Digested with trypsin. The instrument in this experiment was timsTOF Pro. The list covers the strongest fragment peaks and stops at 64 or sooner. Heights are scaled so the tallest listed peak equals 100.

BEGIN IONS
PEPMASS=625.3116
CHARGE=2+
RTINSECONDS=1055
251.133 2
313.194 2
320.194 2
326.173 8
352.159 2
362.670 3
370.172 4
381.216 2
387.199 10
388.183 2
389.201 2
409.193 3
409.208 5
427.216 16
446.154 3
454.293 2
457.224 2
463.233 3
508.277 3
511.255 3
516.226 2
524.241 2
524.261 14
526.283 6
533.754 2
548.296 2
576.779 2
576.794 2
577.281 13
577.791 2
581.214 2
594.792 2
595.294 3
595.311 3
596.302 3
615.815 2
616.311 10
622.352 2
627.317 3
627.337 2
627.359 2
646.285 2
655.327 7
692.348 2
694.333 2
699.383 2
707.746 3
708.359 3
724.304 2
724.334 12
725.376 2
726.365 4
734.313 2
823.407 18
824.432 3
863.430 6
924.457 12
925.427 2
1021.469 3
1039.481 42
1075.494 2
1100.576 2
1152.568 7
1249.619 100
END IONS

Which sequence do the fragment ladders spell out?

A precursor at m/z 625.3116 with charge 2+ means a neutral mass of 1248.609 Da.

y-ion ladder, read starting at the C-terminus, from H2O plus a proton (19.018):
y 387.199: +368.181 = a gap, not read here
y 524.261: +137.062 = H
y 595.294: +71.033 = A
y 724.334: +129.040 = E
y 823.407: +99.073 = V
y 924.457: +101.050 = T
y 1039.481: +115.024 = D
y 1152.568: +113.087 = L/I
Final y -> MH+: 97.05 = P

Starting from a proton (1.007), the b series reads from the N-terminus:
b 326.173: +325.166 = a gap, not read here
b 427.216: +101.043 = T
b 526.283: +99.067 = V
b 655.327: +129.044 = E
b 726.365: +71.038 = A
b 863.430: +137.065 = H
b 1075.494: +212.064 = a gap (could be D + P, in either order)
(MH+ - H2O) less the final b ion: 156.11 = R

These steps get as far as PLDTVEAH[212.064 Da]R, leaving the gaps open. L = Leu or Ile.

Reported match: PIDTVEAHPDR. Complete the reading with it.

PD weighs 212.080, for the gap of 212.064.
The peptide's calculated mass is 1248.610 Da.

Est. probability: 0.99
Peaks accounted for:
- b3, 326.17
- y6 2+, 362.67
- y3-NH3, 370.17
- y3, 387.20
- b4-H2O, 409.21
- b4, 427.22
- b5-H2O, 508.28
- y4, 524.26
- b5, 526.28
- y10 2+, 576.78
- y5-H2O, 577.28
- y5, 595.29
- parent-H2O 2+, 616.31
- a6, 627.34
- b6, 655.33
- b7-H2O, 708.36
- y6, 724.33
- b7, 726.37
- y7, 823.41
- b8, 863.43
- y8, 924.46
- y9-H2O, 1021.47
- y9, 1039.48
- b10, 1075.49
- y10, 1152.57
- parent, 1249.62